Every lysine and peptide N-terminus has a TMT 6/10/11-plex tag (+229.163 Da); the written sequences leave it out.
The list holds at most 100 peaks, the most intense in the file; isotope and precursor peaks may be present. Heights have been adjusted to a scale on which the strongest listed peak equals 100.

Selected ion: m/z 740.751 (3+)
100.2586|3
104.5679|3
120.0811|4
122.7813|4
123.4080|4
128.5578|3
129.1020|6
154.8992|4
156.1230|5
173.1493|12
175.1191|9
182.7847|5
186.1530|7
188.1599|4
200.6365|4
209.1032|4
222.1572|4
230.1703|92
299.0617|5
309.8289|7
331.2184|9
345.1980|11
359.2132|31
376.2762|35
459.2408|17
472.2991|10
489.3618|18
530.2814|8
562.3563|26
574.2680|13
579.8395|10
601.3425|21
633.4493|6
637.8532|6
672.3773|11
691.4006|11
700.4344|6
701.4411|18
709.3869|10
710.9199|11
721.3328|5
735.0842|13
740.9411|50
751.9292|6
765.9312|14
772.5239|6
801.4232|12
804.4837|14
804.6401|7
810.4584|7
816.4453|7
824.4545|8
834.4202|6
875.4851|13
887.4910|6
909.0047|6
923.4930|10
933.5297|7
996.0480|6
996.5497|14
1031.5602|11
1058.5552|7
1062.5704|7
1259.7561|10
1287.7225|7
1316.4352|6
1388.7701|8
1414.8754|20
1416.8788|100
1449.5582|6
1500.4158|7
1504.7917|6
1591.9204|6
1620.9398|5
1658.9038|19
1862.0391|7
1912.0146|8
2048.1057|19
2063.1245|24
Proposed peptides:
* EIEAEKEELEWK [99%]
Modified residues: only the fixed ones
Formula: C92[13C]12H165N18[15N]3O31
Calculated monoisotopic mass: 2219.2294 Da
Explained intensity: 37%
Bonds covered: 11 of 11
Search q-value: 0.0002
Measured neutral mass: 2219.231 Da
Fragment ions: intact tag at 230.1703; a1 at 331.2184; b1 at 359.2132; y1 at 376.2762; b2 at 472.2991; y2 at 562.3563; b6++ at 579.8395; b3 at 601.3425; b4 at 672.3773; y3 at 691.4006; parent-NH3+++ at 735.0842; y8-H2O++ at 765.9312; b5 at 801.4232; y4 at 804.4837; y9++ at 810.4584; y5 at 933.5297; y6 at 1062.5704; b7 at 1287.7225; b10 at 1658.9038; y11 at 1862.0391

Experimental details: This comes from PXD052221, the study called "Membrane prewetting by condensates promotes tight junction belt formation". Organism(s): Canis lupus familiaris. Sample details: strain: MDCK-II. Proteins were digested with trypsin. Instrument of acquisition: Orbitrap Fusion Lumos.